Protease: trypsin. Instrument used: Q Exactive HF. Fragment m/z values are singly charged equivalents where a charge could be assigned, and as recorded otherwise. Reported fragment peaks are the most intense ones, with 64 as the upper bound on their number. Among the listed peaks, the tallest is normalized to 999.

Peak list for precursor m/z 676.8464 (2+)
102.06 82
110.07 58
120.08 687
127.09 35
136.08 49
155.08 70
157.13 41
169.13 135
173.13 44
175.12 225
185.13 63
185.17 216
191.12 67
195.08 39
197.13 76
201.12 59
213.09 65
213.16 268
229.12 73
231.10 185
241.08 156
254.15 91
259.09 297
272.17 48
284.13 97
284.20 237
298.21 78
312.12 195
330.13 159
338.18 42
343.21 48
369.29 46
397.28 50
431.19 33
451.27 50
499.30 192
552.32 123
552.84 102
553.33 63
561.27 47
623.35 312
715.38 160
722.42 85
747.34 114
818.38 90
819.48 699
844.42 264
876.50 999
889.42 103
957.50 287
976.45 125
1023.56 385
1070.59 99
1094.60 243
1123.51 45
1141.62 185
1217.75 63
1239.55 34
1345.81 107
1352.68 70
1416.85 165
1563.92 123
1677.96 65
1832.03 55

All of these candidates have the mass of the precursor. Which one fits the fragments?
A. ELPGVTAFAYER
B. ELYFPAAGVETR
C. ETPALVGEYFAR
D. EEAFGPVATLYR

Answer: D (EEAFGPVATLYR). Totals of matched b and y ions: 1 for A, 1 for B, 2 for C and 12 for D.

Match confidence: high
Fragment assignments: y1 = 175.12 | y2 = 338.18 | y3 = 451.27 | y4 = 552.32 | y5 = 623.35 | y6 = 722.42 | y7 = 819.48 | y8 = 876.50 | y9 = 1023.56 | y10 = 1094.60 | b2 = 259.09 | b3 = 330.13 | b2-H2O = 241.08 | b3-H2O = 312.12 | a1 = 102.06 | a2 = 231.10 | internal GP-CO = 127.09 | internal GP = 155.08 | internal PV-CO = 169.13 | internal PV = 197.13 | internal GPV = 254.15 | immonium F = 120.08 | immonium Y = 136.08